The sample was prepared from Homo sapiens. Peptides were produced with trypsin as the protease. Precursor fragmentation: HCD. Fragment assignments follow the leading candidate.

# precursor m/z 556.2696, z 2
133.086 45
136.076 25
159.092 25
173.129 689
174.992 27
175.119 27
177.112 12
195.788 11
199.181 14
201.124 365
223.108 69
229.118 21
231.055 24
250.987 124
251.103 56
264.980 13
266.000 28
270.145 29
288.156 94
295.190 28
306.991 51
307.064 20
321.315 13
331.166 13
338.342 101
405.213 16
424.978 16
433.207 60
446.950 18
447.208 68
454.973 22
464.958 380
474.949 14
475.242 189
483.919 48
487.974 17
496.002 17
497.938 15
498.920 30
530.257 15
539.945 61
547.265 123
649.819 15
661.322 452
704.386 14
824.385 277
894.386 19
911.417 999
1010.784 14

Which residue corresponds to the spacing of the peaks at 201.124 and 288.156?
The residue matching the gap of 87.032 is serine (S), residue mass 87.032.

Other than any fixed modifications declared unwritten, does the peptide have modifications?
None to report.

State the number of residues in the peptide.
It contains 8 residues.

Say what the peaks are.
136.076 [imm. Y], 159.092 [imm. W], 173.129 [a2+], 175.119 [y1+], 201.124 [b2+], 223.108 [SY-CO internal], 251.103 [SY internal], 270.145 [b3-H2O+], 288.156 [b3+], 331.166 [y4++], 433.207 [b4-H2O+], 447.208 [y6-H2O++], 475.242 [y3+], 547.265 [precursor-H2O++], 661.322 [y4+], 824.385 [y5+], 894.386 [y6-NH3+], 911.417 [y6+]

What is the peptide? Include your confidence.
SLSYWWNR
Confidence in the match: 99%

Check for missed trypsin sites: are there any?
No.

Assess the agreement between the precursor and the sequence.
0.0 ppm, based on a calculated m/z of 556.2696.